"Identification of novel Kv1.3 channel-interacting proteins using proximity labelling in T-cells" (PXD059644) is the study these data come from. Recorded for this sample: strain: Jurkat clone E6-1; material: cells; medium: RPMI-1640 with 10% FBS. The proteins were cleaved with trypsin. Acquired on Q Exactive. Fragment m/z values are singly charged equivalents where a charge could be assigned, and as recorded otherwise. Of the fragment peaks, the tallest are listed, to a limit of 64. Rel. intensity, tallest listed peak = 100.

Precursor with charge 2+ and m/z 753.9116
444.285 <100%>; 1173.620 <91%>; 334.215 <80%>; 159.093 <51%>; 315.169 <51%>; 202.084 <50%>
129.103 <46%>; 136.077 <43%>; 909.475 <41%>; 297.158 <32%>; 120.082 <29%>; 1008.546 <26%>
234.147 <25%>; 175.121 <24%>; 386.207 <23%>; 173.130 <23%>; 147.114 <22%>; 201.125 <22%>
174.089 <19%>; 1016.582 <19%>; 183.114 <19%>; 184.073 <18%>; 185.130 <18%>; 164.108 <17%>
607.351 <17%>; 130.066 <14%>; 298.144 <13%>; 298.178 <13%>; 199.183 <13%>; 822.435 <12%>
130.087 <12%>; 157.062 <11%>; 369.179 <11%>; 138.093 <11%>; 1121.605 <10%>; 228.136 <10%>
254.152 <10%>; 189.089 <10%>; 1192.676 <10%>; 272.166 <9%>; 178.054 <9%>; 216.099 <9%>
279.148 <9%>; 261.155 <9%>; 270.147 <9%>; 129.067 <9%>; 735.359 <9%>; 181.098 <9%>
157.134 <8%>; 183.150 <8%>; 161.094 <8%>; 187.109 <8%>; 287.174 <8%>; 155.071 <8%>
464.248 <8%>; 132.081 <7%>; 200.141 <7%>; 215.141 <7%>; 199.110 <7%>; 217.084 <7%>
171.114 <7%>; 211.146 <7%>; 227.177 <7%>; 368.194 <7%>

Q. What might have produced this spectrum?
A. NSIALVSTNYPLSK
Probability correct: 0.99

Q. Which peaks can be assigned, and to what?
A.
| m/z | ion |
|---|---|
| 129.103 | y1-H2O |
| 130.087 | y1-NH3 |
| 136.077 | imm(Y) |
| 147.114 | y1 |
| 157.134 | int(IA-CO) |
| 161.094 | int(ST-CO) |
| 173.130 | int(SI-CO) |
| 174.089 | a2 |
| 183.114 | int(SI-H2O) |
| 183.150 | int(PL-CO) |
| 184.073 | b2-H2O |
| 185.130 | int(IA) |
| 187.109 | int(VS) |
| 189.089 | int(ST) |
| 201.125 | int(SI) |
| 202.084 | b2 |
| 211.146 | int(PL) |
| 216.099 | int(TN) |
| 234.147 | y2 |
| 287.174 | a3 |
| 297.158 | b3-H2O |
| 298.144 | b3-NH3 |
| 298.178 | int(PLS) |
| 315.169 | b3 |
| 368.194 | b4-H2O |
| 369.179 | b4-NH3 |
| 386.207 | b4 |
| 444.285 | y4 |
| 607.351 | y5 |
| 822.435 | y7 |
| 909.475 | y8 |
| 1008.546 | y9 |
| 1192.676 | y11 |

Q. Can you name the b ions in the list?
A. b2, b3 and b4.

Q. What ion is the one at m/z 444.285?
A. m/z 444.285 corresponds to y4, i.e. the last 4 residues (PLSK), charge 1+.